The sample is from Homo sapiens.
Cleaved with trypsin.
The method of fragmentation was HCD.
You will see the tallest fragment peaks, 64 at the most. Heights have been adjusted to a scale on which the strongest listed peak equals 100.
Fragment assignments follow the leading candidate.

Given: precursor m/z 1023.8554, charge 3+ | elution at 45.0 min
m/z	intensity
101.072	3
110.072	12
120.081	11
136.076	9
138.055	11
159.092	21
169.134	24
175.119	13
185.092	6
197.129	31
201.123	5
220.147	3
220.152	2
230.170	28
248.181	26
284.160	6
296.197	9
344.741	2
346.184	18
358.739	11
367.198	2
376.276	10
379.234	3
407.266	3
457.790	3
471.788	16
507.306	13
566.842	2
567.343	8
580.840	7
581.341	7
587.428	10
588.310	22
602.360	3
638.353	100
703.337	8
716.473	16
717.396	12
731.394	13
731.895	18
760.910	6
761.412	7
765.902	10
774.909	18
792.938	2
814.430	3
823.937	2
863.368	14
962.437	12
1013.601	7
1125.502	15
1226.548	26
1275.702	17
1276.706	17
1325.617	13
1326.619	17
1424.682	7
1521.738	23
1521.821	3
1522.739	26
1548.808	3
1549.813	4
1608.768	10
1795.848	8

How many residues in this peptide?
22 residues long.

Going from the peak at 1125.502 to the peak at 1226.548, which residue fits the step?
The observed gap, 101.046, agrees with the residue mass of threonine (T), 101.048.

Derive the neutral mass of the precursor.
3068.544 Da = 3 × (m/z − 1.00728).

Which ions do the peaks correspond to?
  175.119 y1 +R
  346.184 y3 +GN
  588.310 y5 +LE
  703.337 y6 +D
  863.368 y7 +C(cam)
  962.437 y8 +V
  1125.502 y9 +Y
  1226.548 y10 +T
  1325.617 y11 +V
  1424.682 y12 +V
  1521.738 y13 +P
  1608.768 y14 +S
  587.428 b1 +(tmt)-K(tmt)
  716.473 b2 +E
  358.739 b2^2
  407.266 b3^2 +P
  471.788 b4^2 +E
  1013.601 b5 +A
  507.306 b5^2
  580.840 b6^2 +F
  1275.702 b7 +D
  638.353 b7^2
  731.394 b8^2 +W
  1548.808 b9 +S
  774.909 b9^2
  765.902 b9-H2O^2
  814.430 b10-H2O^2
  169.134 internal PV-CO
  185.092 internal SP
  197.129 internal PV
  201.123 internal VT
  284.160 internal SPV
  296.197 internal PVV
  120.081 F immonium
  136.076 Y immonium
  159.092 W immonium
  230.170 intact tag
  581.341 b6^2+i
  731.895 b8^2+i
  1276.706 b7+i
  1326.619 y11+i
  1522.739 y13+i
  1549.813 b9+i

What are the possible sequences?
* (tmt)-K(tmt)EPEAFDWSPVVTYVC(cam)DLEGNR | 99%

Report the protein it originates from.
Nicotinamide N-methyltransferase (NNMT, P40261), residues 100 to 121.

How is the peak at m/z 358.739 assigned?
Ion: b2^2. m/z: 358.739. Corresponds to the first 2 residues (KE), charge 2+.

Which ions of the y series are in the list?
y1, y3, y5, y6, y7, y8, y9, y10, y11, y12, y13 and y14.

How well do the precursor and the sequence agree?
The m/z should be 1023.8512 in theory, so the error is +4.1 ppm.